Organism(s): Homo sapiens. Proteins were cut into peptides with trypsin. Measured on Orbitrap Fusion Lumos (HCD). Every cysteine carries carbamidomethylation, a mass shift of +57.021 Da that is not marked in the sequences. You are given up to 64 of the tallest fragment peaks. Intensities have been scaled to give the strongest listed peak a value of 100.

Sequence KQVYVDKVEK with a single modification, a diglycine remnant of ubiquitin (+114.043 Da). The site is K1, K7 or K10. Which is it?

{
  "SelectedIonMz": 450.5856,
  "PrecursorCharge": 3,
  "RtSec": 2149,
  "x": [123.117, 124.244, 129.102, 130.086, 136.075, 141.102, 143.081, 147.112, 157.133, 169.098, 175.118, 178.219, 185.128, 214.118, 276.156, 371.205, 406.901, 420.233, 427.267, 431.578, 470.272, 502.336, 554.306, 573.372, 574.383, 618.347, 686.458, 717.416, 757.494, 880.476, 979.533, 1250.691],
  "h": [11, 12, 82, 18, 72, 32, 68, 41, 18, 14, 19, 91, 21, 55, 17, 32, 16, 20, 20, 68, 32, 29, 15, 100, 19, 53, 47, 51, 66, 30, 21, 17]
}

The modification is assigned to K1: K[GG]QVYVDKVEK. The modification must be on K1, not on K7, to fit b3 at 470.272, y5 at 618.347 and y6 at 717.416. K1 accounts for y1 at 147.112, y5 at 618.347 and y6 at 717.416, which K10 cannot do.

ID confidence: confident, 99%
Ions assigned: {"y1-H2O": 129.10, "imm Y": 136.08, "y5": 618.35, "y6": 717.42, "y1": 147.11, "b3": 470.27, "b2": 371.21, "y7": 880.48, "y1-NH3": 130.09, "y2": 276.16, "y9++": 554.31}